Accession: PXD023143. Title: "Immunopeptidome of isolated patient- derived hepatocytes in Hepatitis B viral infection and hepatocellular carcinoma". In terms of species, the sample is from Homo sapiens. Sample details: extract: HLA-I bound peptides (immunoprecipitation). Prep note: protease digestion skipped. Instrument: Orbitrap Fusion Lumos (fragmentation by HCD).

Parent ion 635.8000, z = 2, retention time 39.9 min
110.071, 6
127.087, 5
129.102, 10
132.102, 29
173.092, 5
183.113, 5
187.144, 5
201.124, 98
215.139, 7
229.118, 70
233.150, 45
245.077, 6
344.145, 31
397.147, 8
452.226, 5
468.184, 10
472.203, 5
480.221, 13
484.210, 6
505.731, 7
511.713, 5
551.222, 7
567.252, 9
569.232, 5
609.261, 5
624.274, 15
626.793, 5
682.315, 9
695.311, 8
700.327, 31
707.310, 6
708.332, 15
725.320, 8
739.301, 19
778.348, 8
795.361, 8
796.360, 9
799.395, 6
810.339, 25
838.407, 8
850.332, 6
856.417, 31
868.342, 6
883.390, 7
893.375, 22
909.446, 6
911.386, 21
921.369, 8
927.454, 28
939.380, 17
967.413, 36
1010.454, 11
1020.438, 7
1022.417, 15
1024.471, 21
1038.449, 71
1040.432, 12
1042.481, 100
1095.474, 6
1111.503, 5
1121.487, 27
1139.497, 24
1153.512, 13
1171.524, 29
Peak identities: y1 at 132.102; y2 at 233.150; y7 at 700.327; y8 at 799.395; y9 at 856.417; y10 at 927.454; y11 at 1042.481; y12 at 1171.524; b2 at 229.118; b3 at 344.145; b5 at 472.203; b7 at 708.332; b8 at 795.361; b10 at 967.413; b10^2+ at 484.210; b11 at 1038.449; b12 at 1139.497; y2-H2O at 215.139; y7-H2O at 682.315; y9-H2O at 838.407; y10-H2O at 909.446; y11-H2O at 1024.471; y12-H2O at 1153.512; b11-H2O at 1020.438; b12-H2O at 1121.487; a2 at 201.124; a11 at 1010.454; a12 at 1111.503; prec-H2O^2+ at 626.793; internal AT at 173.092; internal ED at 245.077; internal HSGD at 397.147; Imm-H at 110.071
Hits:
1) VEDAGVHSGDATL, almost certain, 99%
Modifications: none
Calculated mass: 1269.5837 Da
Precursor mass error: +1.4 ppm
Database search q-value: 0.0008
Protein match: Carbamoyl-phosphate synthase [ammonia], mitochondrial (CPS1, P31327)
Organism: Homo sapiens